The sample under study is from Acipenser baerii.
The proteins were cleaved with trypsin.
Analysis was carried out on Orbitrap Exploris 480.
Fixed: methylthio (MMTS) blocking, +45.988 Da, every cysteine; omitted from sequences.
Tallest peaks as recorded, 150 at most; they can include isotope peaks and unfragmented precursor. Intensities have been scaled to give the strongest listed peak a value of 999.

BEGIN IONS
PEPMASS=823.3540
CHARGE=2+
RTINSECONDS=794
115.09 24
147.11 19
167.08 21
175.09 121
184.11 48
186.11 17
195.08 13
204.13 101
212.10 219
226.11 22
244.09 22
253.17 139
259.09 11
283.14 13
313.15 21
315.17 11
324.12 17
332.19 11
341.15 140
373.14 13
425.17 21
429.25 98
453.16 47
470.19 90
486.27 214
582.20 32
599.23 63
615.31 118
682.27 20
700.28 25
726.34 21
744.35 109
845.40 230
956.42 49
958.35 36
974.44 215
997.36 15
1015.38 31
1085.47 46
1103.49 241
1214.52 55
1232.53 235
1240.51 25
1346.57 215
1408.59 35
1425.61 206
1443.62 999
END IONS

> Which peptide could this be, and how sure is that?
1. AMPNEEETEEGPQGK - 99%

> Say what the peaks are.
y1 at 147.11, a2 at 175.09, internal-PN-28 at 184.11, y2 at 204.13, internal-PN at 212.10, internal-NE at 244.09, internal-EE at 259.09, internal-GPQ at 283.14, y3-17 at 315.17, y3 at 332.19, internal-PNE at 341.15, internal-NEE at 373.14, y4 at 429.25, internal-PNEE at 470.19, y5 at 486.27, internal-PNEEE at 599.23, y6 at 615.31, internal-PNEEET at 700.28, y7-18 at 726.34, y7 at 744.35, y8 at 845.40, y9-18 at 956.42, y9 at 974.44, y10-18 at 1085.47, y10 at 1103.49, y11-18 at 1214.52, y11 at 1232.53, y12 at 1346.57, y13-18 at 1425.61, y13 at 1443.62

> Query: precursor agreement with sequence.
From the calculated m/z, 823.3541, an error of -0.2 ppm follows.

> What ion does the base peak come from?
The m/z 1443.62 peak is y13, meaning the last 13 residues (PNEEETEEGPQGK), charge 1+.

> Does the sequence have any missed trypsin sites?
No missed sites.